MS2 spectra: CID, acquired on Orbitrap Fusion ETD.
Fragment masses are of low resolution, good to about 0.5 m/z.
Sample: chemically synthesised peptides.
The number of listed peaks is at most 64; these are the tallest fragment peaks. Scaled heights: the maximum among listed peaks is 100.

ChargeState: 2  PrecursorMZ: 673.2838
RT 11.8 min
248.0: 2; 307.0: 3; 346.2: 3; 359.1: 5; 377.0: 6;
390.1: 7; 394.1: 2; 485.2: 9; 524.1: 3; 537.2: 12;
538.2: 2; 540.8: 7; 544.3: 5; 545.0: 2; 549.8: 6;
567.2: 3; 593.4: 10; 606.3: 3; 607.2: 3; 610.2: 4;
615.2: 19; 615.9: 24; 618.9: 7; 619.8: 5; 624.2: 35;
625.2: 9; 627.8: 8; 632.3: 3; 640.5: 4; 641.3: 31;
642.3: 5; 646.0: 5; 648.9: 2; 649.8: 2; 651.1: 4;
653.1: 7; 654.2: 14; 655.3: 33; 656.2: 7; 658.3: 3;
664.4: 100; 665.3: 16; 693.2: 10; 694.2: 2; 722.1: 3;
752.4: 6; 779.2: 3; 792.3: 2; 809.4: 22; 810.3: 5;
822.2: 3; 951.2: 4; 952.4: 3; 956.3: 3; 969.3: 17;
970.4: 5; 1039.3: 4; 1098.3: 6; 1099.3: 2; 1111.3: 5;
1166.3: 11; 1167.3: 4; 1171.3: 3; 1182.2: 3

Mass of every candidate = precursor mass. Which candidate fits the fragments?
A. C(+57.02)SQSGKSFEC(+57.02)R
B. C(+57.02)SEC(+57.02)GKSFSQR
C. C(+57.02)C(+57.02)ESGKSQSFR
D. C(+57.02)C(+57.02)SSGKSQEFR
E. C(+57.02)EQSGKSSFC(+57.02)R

B fits best. Matched fragment ions of the b and y series: 6 for A, 15 for B, 8 for C, 2 for D and 3 for E.

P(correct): 0.99
Peak assignments: 248.0 = b2, 359.1 = b3-H2O, 377.0 = b3, 390.1 = y3, 485.2 = y8++, 537.2 = y4, 538.2 = y4 M+1, 593.4 = y10++, 624.2 = y5, 625.2 = y5 M+1, 664.4 = parent-H2O++, 722.1 = b6, 752.4 = y6, 809.4 = y7, 810.3 = y7 M+1, 956.3 = b8, 969.3 = y8, 970.4 = y8 M+1, 1098.3 = y9, 1099.3 = y9 M+1, 1171.3 = b10